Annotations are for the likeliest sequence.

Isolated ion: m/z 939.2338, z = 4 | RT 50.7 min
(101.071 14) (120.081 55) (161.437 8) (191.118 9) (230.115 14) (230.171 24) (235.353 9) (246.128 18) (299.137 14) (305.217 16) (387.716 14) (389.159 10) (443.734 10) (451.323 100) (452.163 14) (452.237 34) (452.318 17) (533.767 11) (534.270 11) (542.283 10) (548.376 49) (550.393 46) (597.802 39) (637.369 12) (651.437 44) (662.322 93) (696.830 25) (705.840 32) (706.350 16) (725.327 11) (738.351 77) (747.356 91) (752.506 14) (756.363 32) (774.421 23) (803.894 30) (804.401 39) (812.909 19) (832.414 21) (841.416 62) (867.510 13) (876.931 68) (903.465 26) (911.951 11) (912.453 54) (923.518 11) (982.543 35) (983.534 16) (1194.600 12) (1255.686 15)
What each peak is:
101.07 immonium Q
120.08 immonium F
230.12 internal TQ
305.22 whole tag
387.72 b4(2+)
443.73 b5-NH3(2+)
451.32 y1
452.24 b5(2+)
533.77 b6(2+)
534.27 b6(2+) 13C
550.39 y2
597.80 b7(2+)
637.37 b3
651.44 y3
662.32 b8(2+)
696.83 b9-H2O(2+)
705.84 b9(2+)
747.36 b10-H2O(2+)
756.36 b10(2+)
774.42 b4
803.89 b11-H2O(2+)
804.40 b11-NH3(2+)
812.91 b11(2+)
832.41 b12-H2O(2+)
841.42 b12(2+)
867.51 y5
876.93 b13(2+)
903.47 b5
912.45 b14(2+)
982.54 y6
1194.60 b7
Best hit: (tmtpro)-GQFHEYQESTIGAAFLTQSVC(cam)LDDTTVK(tmtpro)
Posterior probability: 0.99
Mods: a TMTpro tag on the N-terminus, carbamidomethylation on C21 and a TMTpro tag on K28
Calculated mass: 3752.8853 Da
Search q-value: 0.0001
Protein: Ras-related protein Rab-5B (Rab5b, P61021)
Protein positions: 43-70
Species: Mus musculus
Observed mass: 3752.906 Da

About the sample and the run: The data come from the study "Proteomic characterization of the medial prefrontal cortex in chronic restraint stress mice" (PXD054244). Origin (species): Mus musculus. Experimental condition: material: medial prefrontal cortex. Digestion enzyme: trypsin. The mass spectrometer used for acquisition was Orbitrap Fusion Lumos.